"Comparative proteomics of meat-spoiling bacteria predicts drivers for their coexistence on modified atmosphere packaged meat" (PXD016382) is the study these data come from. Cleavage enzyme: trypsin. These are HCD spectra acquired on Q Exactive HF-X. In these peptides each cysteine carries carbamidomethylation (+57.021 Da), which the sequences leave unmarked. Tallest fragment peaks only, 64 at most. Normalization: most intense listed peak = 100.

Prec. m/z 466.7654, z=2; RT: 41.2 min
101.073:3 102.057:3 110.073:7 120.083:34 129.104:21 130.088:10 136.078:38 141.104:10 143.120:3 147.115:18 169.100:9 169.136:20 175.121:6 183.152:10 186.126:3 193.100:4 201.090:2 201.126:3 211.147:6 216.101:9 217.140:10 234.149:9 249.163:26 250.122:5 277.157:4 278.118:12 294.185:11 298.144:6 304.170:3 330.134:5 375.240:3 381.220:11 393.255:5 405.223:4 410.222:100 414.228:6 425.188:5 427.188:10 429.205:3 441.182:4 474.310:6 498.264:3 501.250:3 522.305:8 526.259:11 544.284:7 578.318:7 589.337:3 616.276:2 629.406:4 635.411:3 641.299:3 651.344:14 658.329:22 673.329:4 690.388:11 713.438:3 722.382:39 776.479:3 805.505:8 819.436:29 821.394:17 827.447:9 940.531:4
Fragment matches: y1 at 147.115 | y2 at 294.185 | y3 at 393.255 | y4 at 522.305 | y5 at 651.344 | y6 at 722.382 | y7 at 819.436 | y7²⁺ at 410.222 | b2 at 211.147 | y1-H2O at 129.104 | y1-NH3 at 130.088 | y2-NH3 at 277.157 | a2 at 183.152 | internal-PA-CO at 141.104 | internal-PA at 169.100 | internal-AE at 201.090 | internal-PAE at 298.144 | internal-AEE at 330.134 | internal-PAEE at 427.188 | internal-AEEV at 429.205 | internal-PAEEV at 526.259 | internal-PAEEVF at 673.329 | immonium E at 102.057 | immonium F at 120.083
Putative peptide: LPAEEVFK - very high
Molecular formula: C44H69N9O13
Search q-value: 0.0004
Species: Carnobacterium divergens
Observed mass: 931.516 Da
Likely interfering peptide: LMSQLHTDVSLR, charge 3, m/z 467.26; its peaks: y1 at 175.121 | y3 at 375.240 | y4 at 474.310 | y5 at 589.337 | y6 at 690.388 | y7 at 827.447 | y8 at 940.531